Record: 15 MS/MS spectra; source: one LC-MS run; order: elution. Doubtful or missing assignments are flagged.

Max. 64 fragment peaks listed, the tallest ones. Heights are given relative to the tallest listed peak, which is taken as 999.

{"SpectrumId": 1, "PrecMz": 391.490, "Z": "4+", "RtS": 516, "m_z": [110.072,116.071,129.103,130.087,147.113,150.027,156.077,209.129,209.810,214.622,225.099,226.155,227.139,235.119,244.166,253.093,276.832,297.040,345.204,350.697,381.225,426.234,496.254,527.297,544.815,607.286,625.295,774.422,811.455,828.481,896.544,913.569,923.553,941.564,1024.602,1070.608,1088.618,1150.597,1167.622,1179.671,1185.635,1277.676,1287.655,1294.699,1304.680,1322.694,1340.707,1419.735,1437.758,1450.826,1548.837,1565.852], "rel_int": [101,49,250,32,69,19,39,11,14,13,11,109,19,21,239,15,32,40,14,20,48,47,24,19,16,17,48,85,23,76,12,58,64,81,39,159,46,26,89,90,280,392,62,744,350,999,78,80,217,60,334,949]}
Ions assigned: none made
Best match: no reliable match

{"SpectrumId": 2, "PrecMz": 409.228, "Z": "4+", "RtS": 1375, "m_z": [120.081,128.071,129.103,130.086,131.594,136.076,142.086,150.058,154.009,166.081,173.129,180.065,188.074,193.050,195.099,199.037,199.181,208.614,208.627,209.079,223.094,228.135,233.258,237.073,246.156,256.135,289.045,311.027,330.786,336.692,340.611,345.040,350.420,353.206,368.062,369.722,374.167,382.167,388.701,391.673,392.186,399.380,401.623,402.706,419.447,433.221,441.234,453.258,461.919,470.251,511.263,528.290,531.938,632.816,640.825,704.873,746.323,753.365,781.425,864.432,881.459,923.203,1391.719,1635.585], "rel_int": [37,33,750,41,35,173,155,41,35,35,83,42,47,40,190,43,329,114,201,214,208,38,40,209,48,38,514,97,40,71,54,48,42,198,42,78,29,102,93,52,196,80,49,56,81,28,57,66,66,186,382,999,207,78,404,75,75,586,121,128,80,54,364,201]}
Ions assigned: none made
Best match: no reliable match

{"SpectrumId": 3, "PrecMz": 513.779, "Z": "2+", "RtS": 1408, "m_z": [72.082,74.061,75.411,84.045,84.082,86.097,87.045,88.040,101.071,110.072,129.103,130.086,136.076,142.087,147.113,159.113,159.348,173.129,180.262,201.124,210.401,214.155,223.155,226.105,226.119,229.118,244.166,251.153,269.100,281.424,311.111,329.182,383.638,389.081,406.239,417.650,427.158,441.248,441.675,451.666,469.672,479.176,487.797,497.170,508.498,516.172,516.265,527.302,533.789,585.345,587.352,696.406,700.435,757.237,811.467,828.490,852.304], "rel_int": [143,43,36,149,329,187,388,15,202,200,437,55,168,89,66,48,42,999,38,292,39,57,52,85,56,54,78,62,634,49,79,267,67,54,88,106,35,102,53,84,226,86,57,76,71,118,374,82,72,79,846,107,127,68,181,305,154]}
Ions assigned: none made
Best match: none found

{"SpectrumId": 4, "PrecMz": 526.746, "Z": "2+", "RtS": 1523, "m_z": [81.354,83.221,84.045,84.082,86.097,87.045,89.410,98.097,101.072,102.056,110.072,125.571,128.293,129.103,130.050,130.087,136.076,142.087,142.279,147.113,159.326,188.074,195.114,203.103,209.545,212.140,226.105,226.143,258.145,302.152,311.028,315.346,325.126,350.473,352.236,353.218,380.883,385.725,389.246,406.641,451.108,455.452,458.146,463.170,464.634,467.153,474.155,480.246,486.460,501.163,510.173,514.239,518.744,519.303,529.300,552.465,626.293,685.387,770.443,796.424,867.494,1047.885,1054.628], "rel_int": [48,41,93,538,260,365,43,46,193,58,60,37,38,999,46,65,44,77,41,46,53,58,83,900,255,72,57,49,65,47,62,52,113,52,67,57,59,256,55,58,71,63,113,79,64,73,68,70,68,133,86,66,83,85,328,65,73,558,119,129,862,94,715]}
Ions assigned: none made
Best match: no reliable match

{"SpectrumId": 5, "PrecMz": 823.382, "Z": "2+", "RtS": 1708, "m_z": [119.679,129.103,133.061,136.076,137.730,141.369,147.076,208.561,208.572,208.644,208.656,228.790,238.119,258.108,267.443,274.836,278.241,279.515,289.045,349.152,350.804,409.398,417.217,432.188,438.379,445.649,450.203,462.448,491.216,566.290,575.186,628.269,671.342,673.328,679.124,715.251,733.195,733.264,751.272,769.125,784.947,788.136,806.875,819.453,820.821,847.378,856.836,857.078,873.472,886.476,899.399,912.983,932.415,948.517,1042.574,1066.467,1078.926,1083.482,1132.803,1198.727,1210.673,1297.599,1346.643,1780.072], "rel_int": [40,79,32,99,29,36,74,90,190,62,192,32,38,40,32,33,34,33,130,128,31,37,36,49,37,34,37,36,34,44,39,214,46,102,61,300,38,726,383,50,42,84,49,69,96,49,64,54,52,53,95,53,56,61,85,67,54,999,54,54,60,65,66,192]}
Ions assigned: 147.08 = y1+ +Q | 491.22 = y4+ +SQE | 628.27 = y5+ +H | 1083.48 = y10+ | 1297.60 = y12+ +TL | 349.15 = b3+ +YGQ | 450.20 = b4+ +T | 258.11 = y2-H2O+ | 1066.47 = y10-NH3+ | 432.19 = b4-H2O+ | 136.08 = imm. Y
Best match: YGQTLGQAQAHSQEQ
Match probability: 90%
Modified residues: none
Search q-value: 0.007
Taxon: Homo sapiens

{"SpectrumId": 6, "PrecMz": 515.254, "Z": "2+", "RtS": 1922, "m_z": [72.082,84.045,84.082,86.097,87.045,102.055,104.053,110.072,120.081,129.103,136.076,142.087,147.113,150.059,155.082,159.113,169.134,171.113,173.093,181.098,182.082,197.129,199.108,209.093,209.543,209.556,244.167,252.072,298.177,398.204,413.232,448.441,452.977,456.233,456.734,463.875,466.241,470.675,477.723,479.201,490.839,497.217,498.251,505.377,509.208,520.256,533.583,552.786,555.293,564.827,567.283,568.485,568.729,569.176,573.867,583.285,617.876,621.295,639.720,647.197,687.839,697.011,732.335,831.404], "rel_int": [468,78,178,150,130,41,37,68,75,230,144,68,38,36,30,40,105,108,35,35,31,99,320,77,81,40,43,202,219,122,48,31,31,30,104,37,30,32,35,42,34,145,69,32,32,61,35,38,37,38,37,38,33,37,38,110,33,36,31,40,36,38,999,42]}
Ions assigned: 150.06 = y1+ +M | 520.26 = y5+ | 732.34 = y7+ +PD | 831.40 = y8+ +V | 199.11 = b2+ +TP | 298.18 = b3+ +V | 567.28 = b6+ +PDG | 181.10 = b2-H2O+ | 171.11 = a2+ | 169.13 = int(PV-CO) | 197.13 = int(PV) | 398.20 = int(PDGK) | 583.29 = int(PDGKNA) | 72.08 = imm. V | 84.08 = imm. K-NH3 | 104.05 = imm. M
Best match: TPVPDGKNAM
Match probability: 80%
Competing matches: anything else (confidence 20%)

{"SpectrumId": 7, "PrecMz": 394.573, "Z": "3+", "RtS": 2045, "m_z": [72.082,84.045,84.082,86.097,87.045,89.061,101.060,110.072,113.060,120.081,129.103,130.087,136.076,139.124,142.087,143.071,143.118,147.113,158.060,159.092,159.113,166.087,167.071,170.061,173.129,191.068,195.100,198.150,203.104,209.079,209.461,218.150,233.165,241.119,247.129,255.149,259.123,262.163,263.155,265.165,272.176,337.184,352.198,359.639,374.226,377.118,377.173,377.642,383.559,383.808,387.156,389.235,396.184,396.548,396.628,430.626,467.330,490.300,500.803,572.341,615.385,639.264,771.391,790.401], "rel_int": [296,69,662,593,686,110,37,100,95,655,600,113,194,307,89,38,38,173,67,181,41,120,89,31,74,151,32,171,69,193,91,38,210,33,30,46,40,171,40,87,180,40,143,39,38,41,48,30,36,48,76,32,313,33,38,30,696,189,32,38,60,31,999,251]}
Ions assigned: none made
Best match: no reliable match

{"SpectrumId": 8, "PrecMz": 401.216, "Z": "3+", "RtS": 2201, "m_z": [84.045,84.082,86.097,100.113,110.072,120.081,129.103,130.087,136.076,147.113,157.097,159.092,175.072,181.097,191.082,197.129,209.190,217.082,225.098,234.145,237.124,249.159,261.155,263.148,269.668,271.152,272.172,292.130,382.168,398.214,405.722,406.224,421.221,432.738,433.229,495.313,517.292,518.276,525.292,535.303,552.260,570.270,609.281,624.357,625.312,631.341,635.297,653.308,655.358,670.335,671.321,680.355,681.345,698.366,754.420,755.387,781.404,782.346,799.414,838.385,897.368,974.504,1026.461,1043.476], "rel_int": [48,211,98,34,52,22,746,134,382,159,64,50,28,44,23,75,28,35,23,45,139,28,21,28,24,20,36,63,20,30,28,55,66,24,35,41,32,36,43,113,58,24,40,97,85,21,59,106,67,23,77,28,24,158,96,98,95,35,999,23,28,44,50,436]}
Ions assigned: 147.11 = y1+ +K | 261.16 = y2+ +N | 398.21 = y3+ +H | 655.36 = y6+ +SGL | 754.42 = y7+ +V | 157.10 = b2+ +GV | 130.09 = y1-NH3+ | 432.74 = y8-H2O++ | 433.23 = y8-NH3++ | 129.10 = a2+ | 84.05 = imm. Q-NH3 | 84.08 = imm. K-NH3 | 86.10 = imm. L/I | 110.07 = imm. H | 136.08 = imm. Y
Best match: GVYQVSGLHNK
Match probability: 90%
Modified residues: none
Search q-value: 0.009
Taxon: Homo sapiens

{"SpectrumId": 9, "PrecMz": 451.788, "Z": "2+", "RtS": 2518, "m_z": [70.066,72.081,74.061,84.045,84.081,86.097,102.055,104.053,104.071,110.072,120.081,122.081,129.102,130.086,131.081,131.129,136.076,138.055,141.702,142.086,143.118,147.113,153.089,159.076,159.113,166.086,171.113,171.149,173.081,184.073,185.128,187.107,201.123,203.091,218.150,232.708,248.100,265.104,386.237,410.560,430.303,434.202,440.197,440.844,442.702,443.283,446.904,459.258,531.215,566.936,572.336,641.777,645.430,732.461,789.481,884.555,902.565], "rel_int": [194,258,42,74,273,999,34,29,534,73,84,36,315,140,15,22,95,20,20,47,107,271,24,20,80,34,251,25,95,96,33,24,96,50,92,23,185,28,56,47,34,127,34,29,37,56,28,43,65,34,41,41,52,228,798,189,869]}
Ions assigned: 147.11 = y1+ +K | 218.15 = y2+ +A | 430.30 = y4+ +VL | 645.43 = y6+ +SK | 732.46 = y7+ +S | 789.48 = y8+ +G | 171.11 = b2+ +LG | 572.34 = b6+ | 129.10 = y1-H2O+ | 130.09 = y1-NH3+ | 201.12 = y2-NH3+ | 386.24 = y8-H2O++ | 143.12 = a2+ | 902.57 = parent+ | 185.13 = int(LA) | 72.08 = imm. V | 84.08 = imm. K-NH3 | 86.10 = imm. L/I
Best match: LGSSKVLAK
Match probability: 99%
Modified residues: none
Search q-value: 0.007
Taxon: Homo sapiens

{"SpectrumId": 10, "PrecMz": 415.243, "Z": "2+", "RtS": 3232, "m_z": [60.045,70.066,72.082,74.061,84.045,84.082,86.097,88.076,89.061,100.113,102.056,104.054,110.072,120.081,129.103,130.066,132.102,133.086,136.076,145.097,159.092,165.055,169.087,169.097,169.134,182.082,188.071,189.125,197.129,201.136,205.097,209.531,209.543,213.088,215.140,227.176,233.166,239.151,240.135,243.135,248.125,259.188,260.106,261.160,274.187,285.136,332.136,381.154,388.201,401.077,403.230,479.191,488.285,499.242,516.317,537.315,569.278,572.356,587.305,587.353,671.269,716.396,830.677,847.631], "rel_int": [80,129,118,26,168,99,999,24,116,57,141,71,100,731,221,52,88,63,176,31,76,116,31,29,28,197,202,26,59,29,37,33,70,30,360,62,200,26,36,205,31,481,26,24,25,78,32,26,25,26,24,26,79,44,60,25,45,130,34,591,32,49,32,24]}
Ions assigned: 132.10 = y1+ +L | 403.23 = y3+ +RD | 516.32 = y4+ +L | 587.35 = y5+ +A | 716.40 = y6+ +E | 243.14 = b2+ +LE | 215.14 = a2+ | 84.05 = imm. E-H2O | 86.10 = imm. L/I | 102.06 = imm. E
Best match: LEALRDL
Match probability: 45%
Competing matches: LEALERV (confidence 25%); LEVAREL (confidence 10%); anything else (confidence 20%)

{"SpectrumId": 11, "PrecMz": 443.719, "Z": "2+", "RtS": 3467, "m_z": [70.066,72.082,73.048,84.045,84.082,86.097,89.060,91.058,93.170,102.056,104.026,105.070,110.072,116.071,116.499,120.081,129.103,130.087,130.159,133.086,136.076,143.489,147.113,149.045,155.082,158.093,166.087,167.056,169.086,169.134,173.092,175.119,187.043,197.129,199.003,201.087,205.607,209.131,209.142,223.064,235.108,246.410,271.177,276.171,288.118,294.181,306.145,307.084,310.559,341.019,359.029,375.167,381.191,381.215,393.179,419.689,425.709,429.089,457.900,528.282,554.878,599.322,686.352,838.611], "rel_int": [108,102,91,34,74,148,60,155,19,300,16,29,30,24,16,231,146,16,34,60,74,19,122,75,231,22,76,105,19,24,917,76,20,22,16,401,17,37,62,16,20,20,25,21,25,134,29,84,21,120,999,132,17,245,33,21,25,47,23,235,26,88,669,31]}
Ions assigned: 147.11 = y1+ +K | 294.18 = y2+ +F | 381.22 = y3+ +S | 528.28 = y4+ +F | 599.32 = y5+ +A | 686.35 = y6+ +S | 201.09 = b2+ +AE | 288.12 = b3+ +S | 129.10 = y1-H2O+ | 130.09 = y1-NH3+ | 276.17 = y2-H2O+ | 173.09 = a2+ | 235.11 = int(FS) | 306.15 = int(SAF) | 393.18 = int(SAFS) | 84.05 = imm. E-H2O | 84.08 = imm. K-NH3 | 102.06 = imm. E | 120.08 = imm. F
Best match: AESAFSFK
Match probability: 98%
Modified residues: none
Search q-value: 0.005
Taxon: Homo sapiens

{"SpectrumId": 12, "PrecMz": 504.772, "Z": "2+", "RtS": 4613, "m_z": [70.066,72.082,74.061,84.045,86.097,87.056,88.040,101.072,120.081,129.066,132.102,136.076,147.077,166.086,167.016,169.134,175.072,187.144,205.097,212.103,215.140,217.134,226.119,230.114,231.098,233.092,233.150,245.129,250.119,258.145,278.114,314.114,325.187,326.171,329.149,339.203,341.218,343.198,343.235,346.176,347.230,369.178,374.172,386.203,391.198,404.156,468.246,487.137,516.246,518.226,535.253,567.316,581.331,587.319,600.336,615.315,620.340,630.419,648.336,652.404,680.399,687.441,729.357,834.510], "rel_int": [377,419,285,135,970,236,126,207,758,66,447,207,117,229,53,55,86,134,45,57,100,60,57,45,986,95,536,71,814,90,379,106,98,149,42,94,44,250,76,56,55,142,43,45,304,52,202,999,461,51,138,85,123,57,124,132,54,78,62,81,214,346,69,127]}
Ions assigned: none made
Best match: none found

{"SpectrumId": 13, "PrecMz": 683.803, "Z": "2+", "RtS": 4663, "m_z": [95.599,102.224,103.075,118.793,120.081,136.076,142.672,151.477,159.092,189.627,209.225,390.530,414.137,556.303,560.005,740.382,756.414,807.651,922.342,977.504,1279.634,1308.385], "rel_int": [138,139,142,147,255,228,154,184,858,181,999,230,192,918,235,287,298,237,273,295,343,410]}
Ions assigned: none made
Best match: unassigned

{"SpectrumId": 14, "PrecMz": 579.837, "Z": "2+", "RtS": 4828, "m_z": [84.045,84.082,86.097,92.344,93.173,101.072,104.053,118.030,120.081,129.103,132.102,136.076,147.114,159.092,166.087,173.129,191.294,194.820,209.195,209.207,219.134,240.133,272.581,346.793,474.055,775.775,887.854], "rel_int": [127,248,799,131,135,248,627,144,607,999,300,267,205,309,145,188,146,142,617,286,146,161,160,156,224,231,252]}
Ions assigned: none made
Best match: unidentified

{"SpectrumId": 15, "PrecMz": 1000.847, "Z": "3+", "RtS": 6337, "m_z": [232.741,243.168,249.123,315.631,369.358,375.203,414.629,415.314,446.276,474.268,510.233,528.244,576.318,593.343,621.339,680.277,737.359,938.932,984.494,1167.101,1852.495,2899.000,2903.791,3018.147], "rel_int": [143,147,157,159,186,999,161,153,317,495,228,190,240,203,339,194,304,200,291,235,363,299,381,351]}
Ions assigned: none made
Best match: unknown

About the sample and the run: Sampled organism(s): Homo sapiens. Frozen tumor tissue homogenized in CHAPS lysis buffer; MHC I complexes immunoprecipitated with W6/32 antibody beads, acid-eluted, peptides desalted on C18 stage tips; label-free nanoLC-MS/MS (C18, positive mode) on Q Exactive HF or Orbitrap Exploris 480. Conditions of this sample: material: lung tumor tissue; clinical group: non-small cell lung carcinoma; extract: MHC class I immunoprecipitation (W6/32), eluted peptides. Note that the peptides were measured with no protease digestion.